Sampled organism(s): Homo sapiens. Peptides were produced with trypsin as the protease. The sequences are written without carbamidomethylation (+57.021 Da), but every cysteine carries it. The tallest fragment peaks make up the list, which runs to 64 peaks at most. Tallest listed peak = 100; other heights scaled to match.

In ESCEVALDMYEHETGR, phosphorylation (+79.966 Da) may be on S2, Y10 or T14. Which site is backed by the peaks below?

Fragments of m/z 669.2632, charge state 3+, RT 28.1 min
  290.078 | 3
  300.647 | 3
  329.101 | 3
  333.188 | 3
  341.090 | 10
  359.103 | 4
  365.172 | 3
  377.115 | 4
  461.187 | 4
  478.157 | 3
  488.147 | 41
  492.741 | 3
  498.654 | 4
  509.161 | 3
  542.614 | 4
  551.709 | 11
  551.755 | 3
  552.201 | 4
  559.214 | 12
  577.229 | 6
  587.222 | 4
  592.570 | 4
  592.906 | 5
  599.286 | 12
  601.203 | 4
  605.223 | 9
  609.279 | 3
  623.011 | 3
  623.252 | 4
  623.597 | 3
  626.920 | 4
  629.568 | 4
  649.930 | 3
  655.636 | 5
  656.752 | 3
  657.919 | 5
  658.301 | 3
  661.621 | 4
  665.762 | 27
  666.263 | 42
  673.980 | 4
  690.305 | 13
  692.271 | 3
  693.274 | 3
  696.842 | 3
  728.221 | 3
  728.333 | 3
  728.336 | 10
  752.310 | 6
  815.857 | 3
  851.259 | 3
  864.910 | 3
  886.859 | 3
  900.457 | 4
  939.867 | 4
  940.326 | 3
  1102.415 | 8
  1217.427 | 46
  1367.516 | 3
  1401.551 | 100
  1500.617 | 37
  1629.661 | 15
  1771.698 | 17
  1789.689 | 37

A modification at Y10 accounts for y3 at 333.188, y5 at 599.286 and y6 at 728.333, whereas one at T14 does not. What is seen for y9 at 1217.427, y11 at 1401.551 and y14 at 1789.689 fits Y10 and does not fit S2. Result: site Y10, ESCEVALDMY(ph)EHETGR.

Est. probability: 99%
Fragment matches: int CE (290.078), y3 (333.188), b3-H2O (359.103), b3 (377.115), b4-H2O (488.147), y8^2+ (551.709), a5 (577.229), y5 (599.286), b5 (605.223), y10-H2O^2+ (656.752), y10^2+ (665.762), y10^2+ isotope (666.263), y11-H2O^2+ (692.271), y6 (728.333), y9 (1217.427), y11 (1401.551), y12 (1500.617), y13 (1629.661), y14 (1789.689)